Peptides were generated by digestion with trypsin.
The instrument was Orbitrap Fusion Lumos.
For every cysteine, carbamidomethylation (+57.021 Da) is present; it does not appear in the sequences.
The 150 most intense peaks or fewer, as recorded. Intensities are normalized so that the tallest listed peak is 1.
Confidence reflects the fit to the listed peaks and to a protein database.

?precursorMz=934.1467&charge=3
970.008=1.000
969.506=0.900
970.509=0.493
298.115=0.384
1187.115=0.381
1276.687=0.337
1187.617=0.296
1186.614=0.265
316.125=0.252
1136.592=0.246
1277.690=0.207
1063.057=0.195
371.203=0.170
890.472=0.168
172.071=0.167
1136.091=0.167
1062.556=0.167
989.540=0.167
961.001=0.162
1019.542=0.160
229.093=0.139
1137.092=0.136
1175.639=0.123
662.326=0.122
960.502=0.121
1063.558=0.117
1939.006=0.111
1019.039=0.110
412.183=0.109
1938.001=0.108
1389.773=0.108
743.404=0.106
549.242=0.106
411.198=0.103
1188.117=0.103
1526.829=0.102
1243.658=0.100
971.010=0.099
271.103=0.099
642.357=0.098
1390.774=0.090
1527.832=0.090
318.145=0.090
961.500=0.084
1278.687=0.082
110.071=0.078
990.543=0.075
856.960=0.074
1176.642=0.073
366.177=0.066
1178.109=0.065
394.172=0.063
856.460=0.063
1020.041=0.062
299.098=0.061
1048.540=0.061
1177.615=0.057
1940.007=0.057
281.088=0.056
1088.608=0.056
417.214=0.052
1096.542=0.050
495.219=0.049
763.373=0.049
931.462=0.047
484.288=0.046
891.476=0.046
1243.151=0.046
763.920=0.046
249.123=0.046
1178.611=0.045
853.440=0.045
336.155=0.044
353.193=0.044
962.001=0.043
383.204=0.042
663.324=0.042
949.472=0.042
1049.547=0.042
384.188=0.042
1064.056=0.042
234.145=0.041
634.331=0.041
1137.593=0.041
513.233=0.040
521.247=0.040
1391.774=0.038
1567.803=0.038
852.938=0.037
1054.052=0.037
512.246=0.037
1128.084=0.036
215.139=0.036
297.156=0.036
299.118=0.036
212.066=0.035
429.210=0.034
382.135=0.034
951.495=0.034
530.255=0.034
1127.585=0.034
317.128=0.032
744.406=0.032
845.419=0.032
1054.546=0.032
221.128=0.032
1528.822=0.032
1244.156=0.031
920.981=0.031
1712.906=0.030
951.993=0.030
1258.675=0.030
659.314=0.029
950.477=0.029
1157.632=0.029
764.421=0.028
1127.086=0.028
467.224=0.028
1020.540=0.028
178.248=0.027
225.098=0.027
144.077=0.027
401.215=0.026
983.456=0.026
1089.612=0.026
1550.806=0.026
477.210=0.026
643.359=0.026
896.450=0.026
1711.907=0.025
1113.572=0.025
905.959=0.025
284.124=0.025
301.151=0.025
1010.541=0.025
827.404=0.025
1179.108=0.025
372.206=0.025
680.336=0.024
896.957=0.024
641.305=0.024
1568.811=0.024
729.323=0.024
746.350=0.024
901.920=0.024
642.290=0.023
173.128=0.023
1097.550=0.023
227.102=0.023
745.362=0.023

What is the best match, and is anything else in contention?
NGGSITFSVPEGQHITSVVFTGTLHSK (confidence 99%)

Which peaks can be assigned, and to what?
imm. H: 110.071
a2: 144.077
b2: 172.071
b3-17: 212.066
int. IT: 215.139
int. TF-28: 221.128
int. HS: 225.098
int. PE: 227.102
b3: 229.093
y2: 234.145
int. TF: 249.123
int. PEG: 284.124
b4-18: 298.115
b4-17: 299.098
b4-18 iso1: 299.118
b4: 316.125
b4 iso1: 317.128
int. TFS-18: 318.145
int. TFS: 336.155
y3-18: 353.193
y3: 371.203
y3 iso1: 372.206
a5: 401.215
b5-18: 411.198
b5-17: 412.183
b5: 429.210
y4: 484.288
b6-18: 512.246
b6-17: 513.233
b6: 530.255
int. PEGQH: 549.242
y6: 642.357
y6 iso1: 643.359
b7-18: 659.314
int. PEGQHI: 662.326
int. PEGQHI iso1: 663.324
y7: 743.404
y7 iso1: 744.406
b8-18: 746.350
y14^2: 763.920
y14^2 iso1: 764.421
b9-18: 845.419
y16^2: 856.460
y16^2 iso1: 856.960
y8: 890.472
y8 iso1: 891.476
y17^2: 920.981
y18-18^2: 960.502
y18-17^2: 961.001
y18-17^2 iso1: 961.500
y18-17^2 iso2: 962.001
y18^2: 969.506
y18^2 iso1: 970.008
y18^2 iso2: 970.509
y18^2 iso3: 971.010
y9: 989.540
y9 iso1: 990.543
y19^2: 1019.039
y19^2 iso1: 1019.542
y19^2 iso2: 1020.041
y19^2 iso3: 1020.540
y20-17^2: 1054.052
y20-17^2 iso1: 1054.546
y20^2: 1062.556
y20^2 iso1: 1063.057
y20^2 iso2: 1063.558
y20^2 iso3: 1064.056
y10: 1088.608
y10 iso1: 1089.612
y21-18^2: 1127.086
y21-18^2 iso1: 1127.585
y21-18^2 iso2: 1128.084
y21^2: 1136.091
y21^2 iso1: 1136.592
y21^2 iso2: 1137.092
y21^2 iso3: 1137.593
y11-18: 1157.632
y11: 1175.639
y11 iso1: 1176.642
y22-18^2: 1177.615
y22-18^2 iso1: 1178.109
y22-18^2 iso2: 1178.611
y22-18^2 iso3: 1179.108
y22^2: 1186.614
y22^2 iso1: 1187.115
y22^2 iso2: 1187.617
y22^2 iso3: 1188.117
y23^2: 1243.151
y23^2 iso1: 1243.658
y23^2 iso2: 1244.156
y12-18: 1258.675
y12: 1276.687
y12 iso1: 1277.690
y12 iso2: 1278.687
y13: 1389.773
y13 iso1: 1390.774
y13 iso2: 1391.774
y14: 1526.829
y14 iso1: 1527.832
y14 iso2: 1528.822
y16: 1711.907
y16 iso1: 1712.906
y18: 1938.001
y18 iso1: 1939.006
y18 iso2: 1940.007

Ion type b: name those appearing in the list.
b2, b3, b4, b5 and b6.